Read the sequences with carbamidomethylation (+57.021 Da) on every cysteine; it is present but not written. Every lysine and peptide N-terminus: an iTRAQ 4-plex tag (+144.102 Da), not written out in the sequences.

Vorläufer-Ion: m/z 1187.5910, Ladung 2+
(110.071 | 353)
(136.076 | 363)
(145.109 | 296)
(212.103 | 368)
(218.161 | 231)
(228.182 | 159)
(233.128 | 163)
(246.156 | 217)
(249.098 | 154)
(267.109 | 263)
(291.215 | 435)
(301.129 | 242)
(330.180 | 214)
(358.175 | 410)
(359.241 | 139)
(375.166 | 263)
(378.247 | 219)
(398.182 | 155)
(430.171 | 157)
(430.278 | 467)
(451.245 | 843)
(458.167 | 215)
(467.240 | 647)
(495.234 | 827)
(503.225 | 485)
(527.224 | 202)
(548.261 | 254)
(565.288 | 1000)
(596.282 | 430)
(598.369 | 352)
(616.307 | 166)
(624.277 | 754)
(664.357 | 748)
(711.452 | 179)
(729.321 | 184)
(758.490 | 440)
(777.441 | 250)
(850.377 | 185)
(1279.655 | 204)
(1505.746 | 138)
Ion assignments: y3 = 565.288 | y2 = 451.245 | PPYH internal = 495.234 | PPYHE internal = 624.277 | y4 = 664.357 | PNYQ internal = 503.225 | y1 = 291.215 | PPY internal = 358.175 | immonium Y = 136.076 | immonium H = 110.071 | tag ion = 145.109 | PNY internal = 375.166 | b8^2 = 548.261 | y5 = 777.441 | a1 = 218.161 | b1 = 246.156 | y9 = 1279.655 | PYHE internal = 527.224 | PEPNYQ internal = 729.321 | PNYQI internal = 616.307 | YHE internal = 430.171 | PYH internal = 398.182 | y11 = 1505.746
First choice: TPPYHEPEPNYQIVNCK (confidence 0.99)
Modified residues: only the fixed ones
Formula: C101[13C]6H160N26[15N]2O31S
Backbone bonds with an ion: 8 of 16
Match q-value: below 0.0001
Protein: Sperm-associated antigen 11B (Spag11b, Q3UW43)
Species: Mus musculus
Precursor neutral mass: 2373.167 Da
Order not shown by the fragments: P2-E6, P7-E8, P9-Q12

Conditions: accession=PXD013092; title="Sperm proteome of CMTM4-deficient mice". The sample under study is from Mus musculus. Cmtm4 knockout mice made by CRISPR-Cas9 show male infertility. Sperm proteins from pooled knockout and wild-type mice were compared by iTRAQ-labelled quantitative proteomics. The sample: material: sperm; itraq mix: Cmtm4 knockout and wild type. Protein digestion was performed with trypsin. Instrument: Q Exactive.